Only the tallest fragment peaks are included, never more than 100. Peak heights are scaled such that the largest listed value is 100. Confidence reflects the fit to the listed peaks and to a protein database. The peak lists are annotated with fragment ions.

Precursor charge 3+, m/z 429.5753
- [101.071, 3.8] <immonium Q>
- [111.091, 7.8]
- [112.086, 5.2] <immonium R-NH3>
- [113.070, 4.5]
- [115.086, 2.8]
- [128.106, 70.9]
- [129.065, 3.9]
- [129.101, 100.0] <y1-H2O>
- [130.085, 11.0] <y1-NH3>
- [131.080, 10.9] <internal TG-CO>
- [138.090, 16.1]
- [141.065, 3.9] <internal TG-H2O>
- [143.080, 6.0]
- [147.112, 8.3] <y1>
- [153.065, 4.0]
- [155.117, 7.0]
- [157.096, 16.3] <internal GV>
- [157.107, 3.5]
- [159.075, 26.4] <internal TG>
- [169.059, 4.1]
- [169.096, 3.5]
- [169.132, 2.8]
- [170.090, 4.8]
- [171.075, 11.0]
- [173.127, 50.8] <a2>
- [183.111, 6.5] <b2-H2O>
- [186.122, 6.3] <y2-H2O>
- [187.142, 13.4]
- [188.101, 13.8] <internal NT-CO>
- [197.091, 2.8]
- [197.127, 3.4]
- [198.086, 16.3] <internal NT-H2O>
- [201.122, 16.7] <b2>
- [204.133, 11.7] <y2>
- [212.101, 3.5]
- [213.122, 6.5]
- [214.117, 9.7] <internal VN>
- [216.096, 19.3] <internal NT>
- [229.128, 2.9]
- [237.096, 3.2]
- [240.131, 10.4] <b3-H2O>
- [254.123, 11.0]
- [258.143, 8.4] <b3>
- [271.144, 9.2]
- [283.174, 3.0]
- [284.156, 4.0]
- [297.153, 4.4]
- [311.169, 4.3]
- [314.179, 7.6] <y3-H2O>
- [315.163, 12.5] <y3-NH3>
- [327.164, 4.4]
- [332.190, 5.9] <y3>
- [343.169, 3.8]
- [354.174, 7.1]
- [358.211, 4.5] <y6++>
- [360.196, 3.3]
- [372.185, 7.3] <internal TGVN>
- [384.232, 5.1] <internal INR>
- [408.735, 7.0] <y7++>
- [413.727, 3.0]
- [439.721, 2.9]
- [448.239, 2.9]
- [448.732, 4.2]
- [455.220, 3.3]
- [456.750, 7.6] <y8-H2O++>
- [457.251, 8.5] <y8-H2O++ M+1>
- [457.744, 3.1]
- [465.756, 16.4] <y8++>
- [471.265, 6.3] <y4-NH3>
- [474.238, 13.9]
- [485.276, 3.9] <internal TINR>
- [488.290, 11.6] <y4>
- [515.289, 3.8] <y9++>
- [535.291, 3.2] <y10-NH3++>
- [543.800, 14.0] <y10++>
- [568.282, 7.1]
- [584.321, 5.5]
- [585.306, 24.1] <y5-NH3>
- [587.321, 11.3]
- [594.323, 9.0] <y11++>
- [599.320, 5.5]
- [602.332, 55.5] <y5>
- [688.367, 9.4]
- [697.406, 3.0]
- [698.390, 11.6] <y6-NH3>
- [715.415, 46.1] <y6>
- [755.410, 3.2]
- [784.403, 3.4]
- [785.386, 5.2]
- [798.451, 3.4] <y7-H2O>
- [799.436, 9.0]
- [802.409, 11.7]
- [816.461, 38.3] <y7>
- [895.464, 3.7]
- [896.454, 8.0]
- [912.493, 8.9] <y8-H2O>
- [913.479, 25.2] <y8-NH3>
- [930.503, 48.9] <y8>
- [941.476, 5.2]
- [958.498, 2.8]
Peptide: VTGVNTINRQGK
Confidence: 99%
Alternative assignments: nothing close
PTMs: none
Elemental formula: C53H95N19O18
Mass error: -4.8 ppm
Matched intensity: 67%
Bond coverage: 11 of 11
From protein: Large ribosomal subunit protein uL23 (rplW, Q9L0D8)
Residues: 93-104
Organism: Streptomyces coelicolor
Observed mass: 1285.704 Da
Residues the ladder does not order: none

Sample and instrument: Taxon: Streptomyces coelicolor A3(2). Experimental condition: strain: A3(2); material: 70S ribosome fraction; genotype: wblC deletion mutant; treatment: tetracycline; dose: 0.25 µg/ml; time: 2 h. Peptides were generated by digestion with trypsin. Acquired on Q Exactive with HCD.